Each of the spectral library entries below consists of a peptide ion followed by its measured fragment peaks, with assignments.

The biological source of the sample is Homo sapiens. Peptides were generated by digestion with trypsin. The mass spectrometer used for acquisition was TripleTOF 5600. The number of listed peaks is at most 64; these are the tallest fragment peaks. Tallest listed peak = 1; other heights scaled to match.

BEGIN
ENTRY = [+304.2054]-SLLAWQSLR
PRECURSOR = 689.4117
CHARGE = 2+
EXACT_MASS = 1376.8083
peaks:
139.091 | 0.012 / 141.096 | 0.027 / 143.105 | 0.018 / 145.107 | 0.024 / 149.113 | 0.018 / 158.101 | 0.013
159.095 | 0.044 / 175.120 | 0.069 y1 / 201.182 | 0.048 / 203.186 | 0.023 / 205.193 | 0.031 / 216.099 | 0.014
219.193 | 0.015 / 221.193 | 0.017 / 223.202 | 0.011 / 230.127 | 0.013 / 258.126 | 0.015 / 259.141 | 0.015
305.207 | 0.020 / 314.208 | 0.017 / 315.148 | 0.017 / 374.234 | 0.031 / 375.235 | 0.036 y3 / 385.237 | 0.011
392.242 | 0.088 b1 / 438.263 | 0.012 / 451.314 | 0.021 / 459.314 | 0.011 / 477.329 | 0.020 a2 / 486.274 | 0.016 y4-NH3
487.318 | 0.011 b2-H2O / 503.296 | 0.020 y4 / 505.324 | 0.066 b2 / 590.417 | 0.014 a3 / 618.407 | 0.079 b3 / 760.411 | 0.040 y6
873.499 | 0.056 y7 / 874.485 | 0.012 / 986.583 | 0.073 y8 / 987.555 | 0.015 / 1056.615 | 0.010 / 1072.635 | 0.014
1073.620 | 0.185 / 1157.665 | 0.018 / 1159.639 | 0.018 / 1229.669 | 0.014 / 1229.743 | 0.017 / 1231.688 | 0.037
1231.749 | 0.037 / 1232.723 | 0.016 / 1233.682 | 0.020 / 1233.742 | 0.010 / 1235.745 | 0.027 / 1237.722 | 0.015
1359.816 | 0.045 / 1377.825 | 1.000 precursor
END
Certainty: 99%

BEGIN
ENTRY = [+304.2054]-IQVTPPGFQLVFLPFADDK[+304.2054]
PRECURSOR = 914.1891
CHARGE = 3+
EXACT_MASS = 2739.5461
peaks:
141.097 | 0.094 / 143.104 | 0.117 / 145.105 | 0.082 / 146.100 | 0.058 / 147.109 | 0.164 / 175.116 | 0.058
201.185 | 0.164 / 203.187 | 0.058 / 214.163 | 0.058 / 217.134 | 0.141 internal PF-CO / 219.148 | 0.094 / 219.199 | 0.105
245.130 | 0.129 internal PF / 252.136 | 0.070 internal PPG / 259.180 | 0.082 / 276.136 | 0.094 internal FQ / 287.175 | 0.112 / 305.208 | 0.082
371.208 | 0.232 / 399.199 | 0.058 / 416.233 | 0.188 / 417.220 | 0.076 / 417.297 | 0.071 / 418.296 | 0.302 b1
430.217 | 0.180 / 431.202 | 0.094 / 451.318 | 0.339 y1 / 527.262 | 0.725 internal PPGFQ / 545.279 | 0.094 / 546.348 | 0.317 b2
566.350 | 0.276 y2 / 636.853 | 0.094 / 637.365 | 0.105 / 640.334 | 0.120 / 640.385 | 0.058 / 645.416 | 0.441 b3
681.381 | 0.100 y3 / 692.321 | 0.059 / 693.403 | 0.190 / 693.917 | 0.164 / 702.461 | 0.094 / 728.467 | 0.425 b4-H2O
739.417 | 0.105 / 746.469 | 1.000 b4 / 752.423 | 0.141 y4 / 753.404 | 0.047 / 778.362 | 0.047 / 799.510 | 0.035
843.519 | 0.058 b5 / 899.482 | 0.058 y5 / 996.525 | 0.890 / 996.533 | 0.069 y6 / 997.603 | 0.110 b7 / 999.571 | 0.035
1020.458 | 0.023 / 1108.601 | 0.023 / 1109.619 | 0.047 y7 / 1110.662 | 0.028 / 1144.635 | 0.074 / 1144.692 | 0.094
1145.720 | 0.039 / 1256.677 | 0.105 y8 / 1272.744 | 0.187 b9 / 1355.739 | 0.038 y9
END
Certainty: 99%